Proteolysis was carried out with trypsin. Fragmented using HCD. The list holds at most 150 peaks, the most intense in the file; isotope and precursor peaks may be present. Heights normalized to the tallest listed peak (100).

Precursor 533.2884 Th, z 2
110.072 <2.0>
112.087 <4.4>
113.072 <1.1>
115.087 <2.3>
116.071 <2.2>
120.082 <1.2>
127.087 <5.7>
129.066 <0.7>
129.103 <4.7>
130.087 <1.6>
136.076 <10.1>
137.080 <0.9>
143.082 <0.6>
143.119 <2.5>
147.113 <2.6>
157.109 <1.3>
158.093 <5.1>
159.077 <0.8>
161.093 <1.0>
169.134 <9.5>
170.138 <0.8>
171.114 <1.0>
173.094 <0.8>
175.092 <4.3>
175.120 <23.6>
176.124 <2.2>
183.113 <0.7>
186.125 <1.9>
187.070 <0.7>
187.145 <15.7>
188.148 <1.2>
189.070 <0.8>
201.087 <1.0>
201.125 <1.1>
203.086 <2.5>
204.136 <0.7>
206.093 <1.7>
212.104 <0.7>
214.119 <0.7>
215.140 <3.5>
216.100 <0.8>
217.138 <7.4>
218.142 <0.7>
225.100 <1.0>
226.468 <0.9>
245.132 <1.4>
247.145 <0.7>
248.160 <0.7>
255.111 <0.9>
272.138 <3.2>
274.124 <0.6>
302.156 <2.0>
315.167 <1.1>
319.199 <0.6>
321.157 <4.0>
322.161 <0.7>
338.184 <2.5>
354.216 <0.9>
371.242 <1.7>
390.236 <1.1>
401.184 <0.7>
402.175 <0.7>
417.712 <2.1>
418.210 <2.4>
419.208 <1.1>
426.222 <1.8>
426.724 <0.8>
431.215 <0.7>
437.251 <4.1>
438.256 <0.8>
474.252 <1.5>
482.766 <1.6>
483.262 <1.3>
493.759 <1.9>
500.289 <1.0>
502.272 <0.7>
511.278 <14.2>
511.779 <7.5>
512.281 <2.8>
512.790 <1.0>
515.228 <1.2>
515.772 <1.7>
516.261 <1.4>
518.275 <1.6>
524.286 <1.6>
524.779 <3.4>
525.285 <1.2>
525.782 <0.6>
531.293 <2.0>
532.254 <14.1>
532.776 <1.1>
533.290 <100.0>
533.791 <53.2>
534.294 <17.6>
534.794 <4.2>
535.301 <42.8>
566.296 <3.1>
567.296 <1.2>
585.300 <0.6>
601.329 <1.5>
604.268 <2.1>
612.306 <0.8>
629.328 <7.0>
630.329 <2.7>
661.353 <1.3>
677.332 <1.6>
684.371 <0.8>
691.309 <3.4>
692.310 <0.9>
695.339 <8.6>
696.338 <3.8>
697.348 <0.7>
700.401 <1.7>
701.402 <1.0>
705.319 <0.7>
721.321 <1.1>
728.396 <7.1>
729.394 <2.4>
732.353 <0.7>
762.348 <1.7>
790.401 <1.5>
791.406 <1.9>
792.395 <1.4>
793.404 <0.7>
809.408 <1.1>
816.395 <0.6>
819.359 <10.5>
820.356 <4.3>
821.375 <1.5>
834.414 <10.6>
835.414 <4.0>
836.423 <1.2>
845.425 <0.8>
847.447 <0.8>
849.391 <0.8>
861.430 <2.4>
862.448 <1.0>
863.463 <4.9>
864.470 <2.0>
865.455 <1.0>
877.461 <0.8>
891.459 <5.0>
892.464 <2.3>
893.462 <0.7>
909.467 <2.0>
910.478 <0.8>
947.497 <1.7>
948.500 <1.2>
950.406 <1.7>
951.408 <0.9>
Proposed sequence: TLREEVYR (0.99)
Modifications: none; Precursor error: +0.7 ppm; Bonds covered: 7 of 7; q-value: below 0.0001; Precursor neutral mass: 1064.562 Da; Order taken from the database: none
Annotated peaks: 112.087 = R-NH3 immonium, 136.076 = Y immonium, 137.080 = Y immonium isotope, 157.109 = y1-H2O+, 158.093 = y1-NH3+, 175.120 = y1+, 176.124 = y1+ isotope, 187.145 = a2+, 188.148 = a2+ isotope, 215.140 = b2+, 315.167 = b5++, 321.157 = y2-NH3+, 322.161 = y2-NH3+ isotope, 338.184 = y2+, 354.216 = b3-NH3+, 371.242 = b3+, 417.712 = y6-NH3++, 426.222 = y6++, 426.724 = y6++ isotope, 437.251 = y3+, 438.256 = y3+ isotope, 474.252 = y7-NH3++, 482.766 = y7++, 483.262 = b4-NH3+, 500.289 = b4+, 524.286 = prec-H2O++, 524.779 = prec-NH3++, 525.285 = prec-NH3++ isotope, 525.782 = prec-NH3++ 2nd isotope, 533.290 = prec++, 533.791 = prec++ isotope, 534.294 = prec++ 2nd isotope, 534.794 = prec++ 3rd isotope, 566.296 = y4+, 567.296 = y4+ isotope, 601.329 = a5+, 612.306 = b5-NH3+, 629.328 = b5+, 630.329 = b5+ isotope, 677.332 = y5-H2O+, 695.339 = y5+, 696.338 = y5+ isotope, 697.348 = y5+ 2nd isotope, 700.401 = a6+, 701.402 = a6+ isotope, 728.396 = b6+, 729.394 = b6+ isotope, 834.414 = y6-NH3+, 835.414 = y6-NH3+ isotope, 836.423 = y6-NH3+ 2nd isotope, 863.463 = a7+, 864.470 = a7+ isotope, 891.459 = b7+, 892.464 = b7+ isotope, 893.462 = b7+ 2nd isotope, 947.497 = y7-NH3+, 948.500 = y7-NH3+ isotope